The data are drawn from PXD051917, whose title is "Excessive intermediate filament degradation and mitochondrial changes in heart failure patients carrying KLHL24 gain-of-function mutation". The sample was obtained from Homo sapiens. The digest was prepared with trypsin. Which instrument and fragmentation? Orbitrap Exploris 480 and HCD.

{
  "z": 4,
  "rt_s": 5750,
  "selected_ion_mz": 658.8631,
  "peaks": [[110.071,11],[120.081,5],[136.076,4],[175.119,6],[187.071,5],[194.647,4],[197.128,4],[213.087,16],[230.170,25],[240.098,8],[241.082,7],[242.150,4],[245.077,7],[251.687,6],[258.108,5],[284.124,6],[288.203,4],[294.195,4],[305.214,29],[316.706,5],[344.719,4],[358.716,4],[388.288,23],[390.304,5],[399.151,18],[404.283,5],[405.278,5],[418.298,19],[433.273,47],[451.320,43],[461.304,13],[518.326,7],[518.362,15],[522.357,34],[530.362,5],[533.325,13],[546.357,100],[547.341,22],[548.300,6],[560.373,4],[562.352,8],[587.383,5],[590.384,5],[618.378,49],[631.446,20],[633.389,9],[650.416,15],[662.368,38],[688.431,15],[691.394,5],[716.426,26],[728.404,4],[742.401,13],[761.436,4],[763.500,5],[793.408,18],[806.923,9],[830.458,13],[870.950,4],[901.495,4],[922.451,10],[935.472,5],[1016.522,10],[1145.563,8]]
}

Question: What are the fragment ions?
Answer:
- 305.214: intact tag
- 390.304: a1+
- 418.298: b1+
- 451.320: y1+
- 522.357: y2+
- 533.325: b2+
- 633.389: y3-NH3+
- 650.416: y3+
- 662.368: b3+
- 691.394: EEK[TMTpro] internal
- 742.401: b7++
- 763.500: y4+
- 793.408: b4+
- 806.923: b8++
- 870.950: b9++
- 922.451: b5+
- 935.472: b10++

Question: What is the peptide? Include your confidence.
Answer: [TMTpro]-IDEMEEK[TMTpro]EQELQAK[TMTpro]
Match probability: 99%

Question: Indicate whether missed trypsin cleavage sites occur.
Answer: The chain stayed uncut after K7, which makes 1.

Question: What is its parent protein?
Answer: Sarcolemmal membrane-associated protein (SLMAP, Q14BN4), residues 346 to 359.

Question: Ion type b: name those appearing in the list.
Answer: b1, b2, b3, b4, b5, b7, b8, b9 and b10.

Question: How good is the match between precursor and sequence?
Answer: Calculation gives m/z 658.8635, hence an error of -0.5 ppm.